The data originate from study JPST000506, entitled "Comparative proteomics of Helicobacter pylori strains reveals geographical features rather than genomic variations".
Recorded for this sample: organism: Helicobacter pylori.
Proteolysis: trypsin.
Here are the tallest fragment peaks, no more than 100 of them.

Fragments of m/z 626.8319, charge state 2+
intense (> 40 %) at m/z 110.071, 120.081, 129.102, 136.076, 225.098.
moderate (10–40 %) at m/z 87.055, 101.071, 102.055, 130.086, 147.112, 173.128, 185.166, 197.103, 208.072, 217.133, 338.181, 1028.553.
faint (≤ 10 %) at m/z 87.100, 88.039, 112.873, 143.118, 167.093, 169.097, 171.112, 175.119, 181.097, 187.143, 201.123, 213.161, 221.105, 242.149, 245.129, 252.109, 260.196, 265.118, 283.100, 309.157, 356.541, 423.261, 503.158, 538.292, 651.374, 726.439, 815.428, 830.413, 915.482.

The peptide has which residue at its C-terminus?
K, that is, lysine.

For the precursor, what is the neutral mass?
From (m/z − 1.00728) × 2 we get 1251.649 Da.

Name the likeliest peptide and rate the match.
SHLTYLDYIK
Chance of being right: 99%
Could also be: none found

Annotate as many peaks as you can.
Imm-D = 88.04, Imm-H = 110.07, y(1)-H2O = 129.10, y(1)-NH3 = 130.09, Imm-Y = 136.08, y(1) = 147.11, a(2) = 197.10, b(2) = 225.10, y(2) = 260.20, internal TY = 265.12, b(3) = 338.18, y(3) = 423.26, y(4) = 538.29, y(5) = 651.37, b(7) = 830.41, y(7) = 915.48, y(8) = 1028.55

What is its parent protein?
Sodium:calcium antiporter (C2R72_02420, A0A2T6VR64, Helicobacter pylori), residues 339 to 348 (not unique: other genes encoding it, 26).

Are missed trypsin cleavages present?
Missed sites: 0.

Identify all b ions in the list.
b2, b3 and b7.